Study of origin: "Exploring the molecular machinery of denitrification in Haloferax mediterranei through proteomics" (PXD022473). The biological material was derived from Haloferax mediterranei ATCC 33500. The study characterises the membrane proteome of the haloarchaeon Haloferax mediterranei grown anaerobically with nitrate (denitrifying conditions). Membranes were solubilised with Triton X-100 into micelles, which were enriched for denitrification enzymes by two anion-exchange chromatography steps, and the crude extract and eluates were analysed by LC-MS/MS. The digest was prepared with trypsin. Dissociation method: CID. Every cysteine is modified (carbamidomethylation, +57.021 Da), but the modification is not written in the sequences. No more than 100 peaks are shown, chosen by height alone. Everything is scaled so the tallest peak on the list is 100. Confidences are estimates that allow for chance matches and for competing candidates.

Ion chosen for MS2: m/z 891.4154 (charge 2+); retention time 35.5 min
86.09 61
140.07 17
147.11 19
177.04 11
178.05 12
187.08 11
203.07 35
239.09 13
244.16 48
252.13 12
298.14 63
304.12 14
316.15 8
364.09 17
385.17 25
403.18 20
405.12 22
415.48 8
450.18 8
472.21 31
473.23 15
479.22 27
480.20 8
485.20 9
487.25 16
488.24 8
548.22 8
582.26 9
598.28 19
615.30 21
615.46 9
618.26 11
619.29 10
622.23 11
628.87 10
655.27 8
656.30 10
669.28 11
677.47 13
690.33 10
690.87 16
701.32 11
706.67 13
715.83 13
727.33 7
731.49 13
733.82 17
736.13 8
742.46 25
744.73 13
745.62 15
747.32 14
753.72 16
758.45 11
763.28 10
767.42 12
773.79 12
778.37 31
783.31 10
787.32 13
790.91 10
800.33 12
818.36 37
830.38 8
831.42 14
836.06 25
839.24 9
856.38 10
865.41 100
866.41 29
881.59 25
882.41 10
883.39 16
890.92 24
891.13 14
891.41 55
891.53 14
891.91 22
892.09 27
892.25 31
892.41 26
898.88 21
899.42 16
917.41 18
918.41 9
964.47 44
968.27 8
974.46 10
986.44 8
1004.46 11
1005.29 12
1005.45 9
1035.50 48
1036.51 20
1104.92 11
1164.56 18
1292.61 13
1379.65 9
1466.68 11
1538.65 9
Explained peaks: y1 +K at 147.11, y2 +P at 244.16, y4 +DQ at 487.25, y5 +Q at 615.30, y6 +Y at 778.37, y7 +S at 865.41, y8 +V at 964.47, y9 +A at 1035.50, y10 +E at 1164.56, y11 +Q at 1292.61, y12 +S at 1379.65, y12++ at 690.33, y13 +S at 1466.68, b2 +DS at 203.07, b3 +L at 316.15, b4 +S at 403.18, b7 +SQE at 747.32, b8 +A at 818.36, b9 +V at 917.41, b10 +S at 1004.46, b14 at 1538.65, y5-NH3 at 598.28, b3-H2O at 298.14, b4-H2O at 385.17, b5-H2O at 472.21, b8-H2O at 800.33, b9-H2O at 899.42, b10-H2O at 986.44, precursor-H2O++ at 882.41, precursor++ at 891.41, imm L/I at 86.09, y7 M+1 at 866.41, precursor++ M+1 at 891.91, precursor++ M+2 at 892.41, b9 M+1 at 918.41, y9 M+1 at 1036.51
Top hit: DSLSSQEAVSYQDQPK
Posterior probability: 99%
Modifications: none
Calculated monoisotopic mass: 1780.8115 Da
Share of listed intensity explained: 53%
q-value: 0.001
Protein: High potential iron-sulfur proteins family profile domain-containing protein (HFX_6278, I3RAZ0)
Location: 68-83
Organism: Haloferax mediterranei
Termini: one end was not made by the enzyme
Order taken from the database: D1-S2, D13-Q14